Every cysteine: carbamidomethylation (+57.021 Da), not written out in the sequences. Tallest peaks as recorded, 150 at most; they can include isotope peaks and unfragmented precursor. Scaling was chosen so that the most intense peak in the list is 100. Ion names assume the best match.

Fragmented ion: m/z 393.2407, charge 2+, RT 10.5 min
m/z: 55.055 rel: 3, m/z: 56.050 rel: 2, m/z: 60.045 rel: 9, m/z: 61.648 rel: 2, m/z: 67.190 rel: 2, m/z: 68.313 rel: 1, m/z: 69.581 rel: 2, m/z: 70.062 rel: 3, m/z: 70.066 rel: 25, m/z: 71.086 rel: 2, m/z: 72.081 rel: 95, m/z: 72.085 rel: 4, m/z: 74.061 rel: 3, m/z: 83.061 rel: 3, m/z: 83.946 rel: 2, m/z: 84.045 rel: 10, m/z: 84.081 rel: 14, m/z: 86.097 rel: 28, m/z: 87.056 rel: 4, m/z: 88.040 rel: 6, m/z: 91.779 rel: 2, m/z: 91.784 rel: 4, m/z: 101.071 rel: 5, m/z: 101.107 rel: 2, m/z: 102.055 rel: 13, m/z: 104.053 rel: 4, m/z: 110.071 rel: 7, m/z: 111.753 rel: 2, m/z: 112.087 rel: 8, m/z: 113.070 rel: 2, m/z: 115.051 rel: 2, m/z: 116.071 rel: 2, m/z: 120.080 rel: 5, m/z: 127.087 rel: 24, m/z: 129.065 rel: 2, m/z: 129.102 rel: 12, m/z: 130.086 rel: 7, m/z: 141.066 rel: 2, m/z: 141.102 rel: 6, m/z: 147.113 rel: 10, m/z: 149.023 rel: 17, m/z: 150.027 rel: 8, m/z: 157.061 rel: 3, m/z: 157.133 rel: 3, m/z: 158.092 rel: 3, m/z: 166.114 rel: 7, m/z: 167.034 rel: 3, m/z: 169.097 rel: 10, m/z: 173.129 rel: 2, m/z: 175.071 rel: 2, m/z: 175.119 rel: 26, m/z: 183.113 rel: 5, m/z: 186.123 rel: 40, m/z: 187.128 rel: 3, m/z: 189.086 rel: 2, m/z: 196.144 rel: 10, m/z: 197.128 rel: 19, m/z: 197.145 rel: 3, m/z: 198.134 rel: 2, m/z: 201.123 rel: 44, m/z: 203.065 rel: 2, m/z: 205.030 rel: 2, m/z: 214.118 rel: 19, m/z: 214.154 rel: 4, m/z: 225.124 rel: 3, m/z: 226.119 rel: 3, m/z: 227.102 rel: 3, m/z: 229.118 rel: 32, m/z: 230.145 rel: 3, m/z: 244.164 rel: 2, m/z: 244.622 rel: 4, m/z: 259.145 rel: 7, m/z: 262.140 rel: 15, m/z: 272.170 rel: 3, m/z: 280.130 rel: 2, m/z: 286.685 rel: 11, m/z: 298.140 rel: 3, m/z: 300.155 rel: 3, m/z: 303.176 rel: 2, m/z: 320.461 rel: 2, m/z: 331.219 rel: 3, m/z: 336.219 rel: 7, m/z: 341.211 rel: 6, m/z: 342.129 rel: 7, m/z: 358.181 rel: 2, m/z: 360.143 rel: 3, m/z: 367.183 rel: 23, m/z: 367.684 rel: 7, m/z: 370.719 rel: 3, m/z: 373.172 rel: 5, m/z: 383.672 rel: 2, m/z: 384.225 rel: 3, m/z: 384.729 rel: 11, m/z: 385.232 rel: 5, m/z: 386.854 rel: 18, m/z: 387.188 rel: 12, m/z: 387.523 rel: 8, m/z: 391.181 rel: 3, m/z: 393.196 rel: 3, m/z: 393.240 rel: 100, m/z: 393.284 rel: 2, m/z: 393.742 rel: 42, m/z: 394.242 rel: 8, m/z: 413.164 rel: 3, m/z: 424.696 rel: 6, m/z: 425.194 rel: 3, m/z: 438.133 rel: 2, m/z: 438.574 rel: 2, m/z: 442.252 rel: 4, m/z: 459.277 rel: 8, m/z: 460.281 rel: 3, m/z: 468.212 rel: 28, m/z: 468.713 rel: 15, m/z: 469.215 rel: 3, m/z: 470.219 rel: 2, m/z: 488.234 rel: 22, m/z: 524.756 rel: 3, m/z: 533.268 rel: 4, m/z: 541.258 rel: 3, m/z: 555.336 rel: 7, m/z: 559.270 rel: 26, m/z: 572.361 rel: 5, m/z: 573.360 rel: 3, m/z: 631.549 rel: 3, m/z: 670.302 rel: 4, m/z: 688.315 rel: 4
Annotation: {"175.12": "y1 +R", "331.22": "y2 +R", "459.28": "y4 +GA", "230.15": "y4++", "572.36": "y5 +I", "286.69": "y5++", "336.22": "y6++ +V", "214.12": "b2 +NV", "384.23": "b4 +IG", "158.09": "y1-NH3", "442.25": "y4-NH3", "555.34": "y5-NH3", "87.06": "a1", "186.12": "a2", "384.73": "precursor-NH3++", "393.24": "precursor++", "72.08": "immonium V", "86.10": "immonium L/I", "112.09": "immonium R-NH3", "187.13": "a2 M+1", "385.23": "precursor-NH3++ M+1", "393.74": "precursor++ M+1", "394.24": "precursor++ M+2", "460.28": "y4 M+1", "573.36": "y5 M+1"}
Best match: NVIGARR
ID confidence: firm, 98%
Alternative assignments: none found
PTMs: none
Calculated mass: 784.4668 Da
Precursor error: +0.1 ppm
Matched intensity: 40%
Bond coverage: 6 of 6
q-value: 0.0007
From protein: 14-3-3 protein epsilon (Ywhae, P62259)
Residues: 51-57
Taxon: Mus musculus
Observed mass: 784.467 Da

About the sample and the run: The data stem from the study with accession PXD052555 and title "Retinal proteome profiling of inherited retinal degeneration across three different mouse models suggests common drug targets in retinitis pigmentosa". Source species: Mus musculus. Frozen retinas ground in liquid nitrogen, lysed in SDC buffer, reduced with TCEP, alkylated with chloroacetamide, digested with Lys-C and trypsin, desalted on C18; label-free DDA LC-MS/MS on Q Exactive, MaxQuant/MaxLFQ quantification. Sample details: material: retina; genotype: wild type; health: healthy; time: postnatal day 38; setting: dark rearing to postnatal day 28, then cyclic light rearing for 9 days; sex: male. Digestion of the proteins employed trypsin. The peptide ions were fragmented by HCD; the mass spectrometer was Q Exactive.